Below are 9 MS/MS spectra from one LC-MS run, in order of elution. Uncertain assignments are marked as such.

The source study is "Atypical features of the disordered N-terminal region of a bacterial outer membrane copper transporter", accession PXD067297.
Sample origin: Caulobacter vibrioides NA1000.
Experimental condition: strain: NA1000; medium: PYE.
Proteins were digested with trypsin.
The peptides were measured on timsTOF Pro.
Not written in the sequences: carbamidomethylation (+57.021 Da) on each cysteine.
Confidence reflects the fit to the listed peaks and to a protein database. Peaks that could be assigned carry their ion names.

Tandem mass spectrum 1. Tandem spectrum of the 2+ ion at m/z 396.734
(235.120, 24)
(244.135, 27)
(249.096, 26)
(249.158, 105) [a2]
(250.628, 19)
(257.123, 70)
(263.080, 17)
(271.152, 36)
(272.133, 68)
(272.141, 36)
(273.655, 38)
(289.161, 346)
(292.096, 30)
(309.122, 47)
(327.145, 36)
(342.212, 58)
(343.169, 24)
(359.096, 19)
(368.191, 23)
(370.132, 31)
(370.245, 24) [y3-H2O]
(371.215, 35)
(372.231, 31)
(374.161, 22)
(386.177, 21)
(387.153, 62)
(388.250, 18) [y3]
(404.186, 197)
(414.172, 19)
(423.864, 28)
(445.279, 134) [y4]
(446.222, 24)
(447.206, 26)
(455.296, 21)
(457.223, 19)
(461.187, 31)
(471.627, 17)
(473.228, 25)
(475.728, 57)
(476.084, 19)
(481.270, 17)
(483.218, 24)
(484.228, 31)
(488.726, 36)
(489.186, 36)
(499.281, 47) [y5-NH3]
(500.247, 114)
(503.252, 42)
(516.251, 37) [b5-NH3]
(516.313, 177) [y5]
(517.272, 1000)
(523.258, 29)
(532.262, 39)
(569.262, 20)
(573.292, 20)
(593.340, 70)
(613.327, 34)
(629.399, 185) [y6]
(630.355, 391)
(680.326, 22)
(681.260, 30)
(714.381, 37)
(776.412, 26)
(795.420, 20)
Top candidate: YLAGQIK - probable, 95%
From protein: Probable coniferyl aldehyde dehydrogenase (calB, Q9A777); Measured neutral mass: 791.453 Da; Order not shown by the fragments: Q5-K7

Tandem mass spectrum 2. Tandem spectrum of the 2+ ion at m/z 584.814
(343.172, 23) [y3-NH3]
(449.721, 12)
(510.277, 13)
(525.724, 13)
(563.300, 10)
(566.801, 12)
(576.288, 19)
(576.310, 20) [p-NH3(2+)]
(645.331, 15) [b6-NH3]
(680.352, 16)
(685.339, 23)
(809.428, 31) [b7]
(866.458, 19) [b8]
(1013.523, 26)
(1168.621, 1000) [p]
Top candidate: RFSVTAFGQR - uncertain, 60%
Measured neutral mass: 1167.613 Da

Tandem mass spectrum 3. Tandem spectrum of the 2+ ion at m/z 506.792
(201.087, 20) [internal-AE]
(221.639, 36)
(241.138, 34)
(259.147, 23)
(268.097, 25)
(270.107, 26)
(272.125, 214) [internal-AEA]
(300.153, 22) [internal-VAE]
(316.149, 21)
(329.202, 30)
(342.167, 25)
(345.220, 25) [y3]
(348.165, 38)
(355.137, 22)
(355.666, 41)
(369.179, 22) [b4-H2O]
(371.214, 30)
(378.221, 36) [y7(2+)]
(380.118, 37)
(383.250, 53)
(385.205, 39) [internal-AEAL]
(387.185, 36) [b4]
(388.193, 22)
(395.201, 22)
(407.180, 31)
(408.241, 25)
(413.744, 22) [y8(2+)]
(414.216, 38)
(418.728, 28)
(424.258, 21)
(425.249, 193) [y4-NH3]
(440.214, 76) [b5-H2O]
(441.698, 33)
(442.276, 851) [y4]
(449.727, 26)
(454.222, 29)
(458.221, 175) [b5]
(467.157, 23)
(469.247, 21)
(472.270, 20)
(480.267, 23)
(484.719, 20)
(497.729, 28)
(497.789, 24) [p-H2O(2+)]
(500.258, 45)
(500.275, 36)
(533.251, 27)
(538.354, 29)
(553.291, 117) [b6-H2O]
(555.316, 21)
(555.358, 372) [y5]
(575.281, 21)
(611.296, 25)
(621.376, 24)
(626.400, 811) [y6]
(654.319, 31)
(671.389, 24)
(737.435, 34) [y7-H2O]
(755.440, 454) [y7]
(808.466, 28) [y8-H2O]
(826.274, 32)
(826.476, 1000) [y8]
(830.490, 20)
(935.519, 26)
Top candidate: SVAEALPLGR - secure, 99%
From protein: GNAT-family holdfast biogenesis protein HfsK (hfsK, A0A0H3CE47); Measured neutral mass: 1011.569 Da; Order not shown by the fragments: S1-V2, L8-R10

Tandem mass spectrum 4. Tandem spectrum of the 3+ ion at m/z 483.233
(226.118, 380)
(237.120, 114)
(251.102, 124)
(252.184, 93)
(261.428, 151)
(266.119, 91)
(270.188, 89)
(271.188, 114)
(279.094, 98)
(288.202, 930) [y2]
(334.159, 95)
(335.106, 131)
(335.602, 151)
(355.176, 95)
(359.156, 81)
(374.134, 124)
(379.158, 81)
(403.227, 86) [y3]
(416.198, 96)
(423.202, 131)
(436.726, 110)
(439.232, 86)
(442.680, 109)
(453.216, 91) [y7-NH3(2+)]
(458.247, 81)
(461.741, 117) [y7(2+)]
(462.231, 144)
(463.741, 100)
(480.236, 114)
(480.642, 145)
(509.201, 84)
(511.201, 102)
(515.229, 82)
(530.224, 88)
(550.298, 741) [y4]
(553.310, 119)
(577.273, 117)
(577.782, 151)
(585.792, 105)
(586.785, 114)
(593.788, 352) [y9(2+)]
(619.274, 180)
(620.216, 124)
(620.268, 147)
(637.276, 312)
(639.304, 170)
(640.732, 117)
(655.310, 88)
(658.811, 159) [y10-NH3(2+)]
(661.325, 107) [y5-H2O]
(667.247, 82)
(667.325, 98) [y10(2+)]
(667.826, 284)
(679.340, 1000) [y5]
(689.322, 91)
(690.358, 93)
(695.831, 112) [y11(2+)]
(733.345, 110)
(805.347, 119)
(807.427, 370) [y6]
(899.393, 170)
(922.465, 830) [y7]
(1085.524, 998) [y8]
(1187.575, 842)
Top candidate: GGFTYDKEFDIR - secure, 99%
From protein: LPS-assembly protein LptD (lptD, A0A0H3CA88); Measured neutral mass: 1446.677 Da; Order not shown by the fragments: I11-R12

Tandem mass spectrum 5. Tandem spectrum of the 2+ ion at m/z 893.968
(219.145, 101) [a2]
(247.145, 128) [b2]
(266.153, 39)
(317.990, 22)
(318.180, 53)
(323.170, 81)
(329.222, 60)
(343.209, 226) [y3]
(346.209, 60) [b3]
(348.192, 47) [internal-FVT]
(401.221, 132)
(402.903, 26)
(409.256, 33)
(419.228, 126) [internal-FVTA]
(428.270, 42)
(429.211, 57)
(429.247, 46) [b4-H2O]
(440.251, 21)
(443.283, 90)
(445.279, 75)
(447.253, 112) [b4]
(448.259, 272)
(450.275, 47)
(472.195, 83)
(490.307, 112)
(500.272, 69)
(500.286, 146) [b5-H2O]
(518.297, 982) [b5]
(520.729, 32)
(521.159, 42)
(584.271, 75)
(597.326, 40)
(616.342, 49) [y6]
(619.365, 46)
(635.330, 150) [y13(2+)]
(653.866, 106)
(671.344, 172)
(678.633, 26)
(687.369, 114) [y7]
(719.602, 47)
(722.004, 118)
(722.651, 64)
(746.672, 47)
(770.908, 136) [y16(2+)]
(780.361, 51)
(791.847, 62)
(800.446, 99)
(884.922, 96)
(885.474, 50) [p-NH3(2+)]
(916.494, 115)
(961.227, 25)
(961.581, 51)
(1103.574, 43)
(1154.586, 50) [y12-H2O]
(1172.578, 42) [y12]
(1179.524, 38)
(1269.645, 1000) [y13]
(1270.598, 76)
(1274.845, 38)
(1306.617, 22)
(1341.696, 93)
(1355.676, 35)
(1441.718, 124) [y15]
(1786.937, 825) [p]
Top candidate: VFVTAPADADLASSVPAR - probable, 90%
From protein: Polyferredoxin protein fixG (fixG, A0A0H3C861); Measured neutral mass: 1785.921 Da; Order not shown by the fragments: V1-F2, A7-L11, S13-V15, P16-R18

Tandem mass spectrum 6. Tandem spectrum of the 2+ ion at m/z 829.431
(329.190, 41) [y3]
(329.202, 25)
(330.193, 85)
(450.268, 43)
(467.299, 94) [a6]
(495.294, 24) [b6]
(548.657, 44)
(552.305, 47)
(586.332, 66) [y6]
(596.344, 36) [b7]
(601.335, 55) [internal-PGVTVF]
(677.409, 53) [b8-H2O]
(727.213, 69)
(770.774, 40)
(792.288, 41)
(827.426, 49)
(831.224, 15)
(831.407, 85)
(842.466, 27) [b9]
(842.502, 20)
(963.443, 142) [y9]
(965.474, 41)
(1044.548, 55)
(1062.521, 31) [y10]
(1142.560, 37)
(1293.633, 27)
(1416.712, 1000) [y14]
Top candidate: VAAPGVTVFDDGSIPGR - probable, 90%
From protein: Zn-dependent protease TldD (CCNA_03522, A0A0H3CDI5); Measured neutral mass: 1656.847 Da; Order not shown by the fragments: V1-A3, P4-V6, G12-I14, P15-R17

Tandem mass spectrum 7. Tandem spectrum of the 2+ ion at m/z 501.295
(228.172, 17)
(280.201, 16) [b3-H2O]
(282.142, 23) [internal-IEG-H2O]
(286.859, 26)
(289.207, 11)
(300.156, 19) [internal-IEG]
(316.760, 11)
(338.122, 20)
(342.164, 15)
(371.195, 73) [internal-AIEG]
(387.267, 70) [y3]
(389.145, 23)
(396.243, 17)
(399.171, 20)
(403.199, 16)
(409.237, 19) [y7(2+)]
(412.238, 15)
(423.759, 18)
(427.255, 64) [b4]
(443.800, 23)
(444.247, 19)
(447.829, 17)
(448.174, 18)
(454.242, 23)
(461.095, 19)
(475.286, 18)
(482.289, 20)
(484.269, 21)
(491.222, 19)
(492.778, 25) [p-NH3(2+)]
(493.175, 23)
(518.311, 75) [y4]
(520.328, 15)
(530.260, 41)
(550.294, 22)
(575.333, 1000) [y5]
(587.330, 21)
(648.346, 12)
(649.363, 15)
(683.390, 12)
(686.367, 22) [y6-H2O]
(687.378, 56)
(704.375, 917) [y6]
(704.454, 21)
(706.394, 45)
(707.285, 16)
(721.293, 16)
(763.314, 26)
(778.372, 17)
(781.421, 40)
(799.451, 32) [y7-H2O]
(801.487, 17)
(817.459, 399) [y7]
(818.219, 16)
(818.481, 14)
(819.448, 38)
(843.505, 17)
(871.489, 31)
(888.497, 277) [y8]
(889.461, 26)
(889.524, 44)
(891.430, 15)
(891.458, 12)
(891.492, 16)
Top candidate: LAIEGMVIR - secure, 99%
From protein: GntR family transcriptional regulator (CCNA_00928, A0A0H3C4Y8); Measured neutral mass: 1000.575 Da; Order not shown by the fragments: V7-R9

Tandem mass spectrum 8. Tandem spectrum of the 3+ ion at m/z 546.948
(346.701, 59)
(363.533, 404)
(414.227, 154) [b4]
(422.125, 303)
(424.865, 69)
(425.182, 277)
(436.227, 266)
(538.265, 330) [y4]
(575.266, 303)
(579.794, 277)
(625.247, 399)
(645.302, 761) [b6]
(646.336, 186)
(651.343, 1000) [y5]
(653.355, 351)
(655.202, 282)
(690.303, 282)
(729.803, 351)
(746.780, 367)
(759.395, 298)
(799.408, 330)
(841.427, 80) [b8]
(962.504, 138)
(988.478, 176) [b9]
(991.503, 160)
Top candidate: KLGDCAPVFLDFTR - probable, 90%
From protein: tRNA (guanine-N(7)-)-methyltransferase (trmB, B8GX04); Measured neutral mass: 1637.822 Da; Order not shown by the fragments: K1-D4, C5-A6, P7-V8, D11-R14

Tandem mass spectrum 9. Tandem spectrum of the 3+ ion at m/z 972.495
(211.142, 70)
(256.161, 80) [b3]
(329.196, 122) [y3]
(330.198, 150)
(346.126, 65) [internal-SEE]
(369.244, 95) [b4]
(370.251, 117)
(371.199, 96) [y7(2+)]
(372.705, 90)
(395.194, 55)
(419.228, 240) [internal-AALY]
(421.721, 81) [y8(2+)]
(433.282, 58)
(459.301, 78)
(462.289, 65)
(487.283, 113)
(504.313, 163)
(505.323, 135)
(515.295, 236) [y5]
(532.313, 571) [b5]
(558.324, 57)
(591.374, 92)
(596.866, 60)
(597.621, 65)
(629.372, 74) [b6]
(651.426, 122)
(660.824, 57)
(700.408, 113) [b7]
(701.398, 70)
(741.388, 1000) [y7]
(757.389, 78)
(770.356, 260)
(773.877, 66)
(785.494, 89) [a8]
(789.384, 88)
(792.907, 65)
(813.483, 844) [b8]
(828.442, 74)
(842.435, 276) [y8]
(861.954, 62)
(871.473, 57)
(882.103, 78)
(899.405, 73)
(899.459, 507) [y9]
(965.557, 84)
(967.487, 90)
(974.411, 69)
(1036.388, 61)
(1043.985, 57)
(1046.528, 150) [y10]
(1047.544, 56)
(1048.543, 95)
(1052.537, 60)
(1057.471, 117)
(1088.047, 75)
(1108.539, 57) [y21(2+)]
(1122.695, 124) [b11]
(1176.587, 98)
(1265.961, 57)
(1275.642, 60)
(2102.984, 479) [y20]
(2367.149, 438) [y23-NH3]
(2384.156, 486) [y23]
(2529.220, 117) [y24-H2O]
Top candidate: LAALYPAIPVISEEDASEFGTPESVGPR - probable, 90%
From protein: 3'(2'),5'-bisphosphate nucleotidase CysQ (cysQ, A0A0H3CCK9); Measured neutral mass: 2914.463 Da; Order not shown by the fragments: L1-A3, P9-I11, S12-E18, P22-E23, S24-V25, G26-R28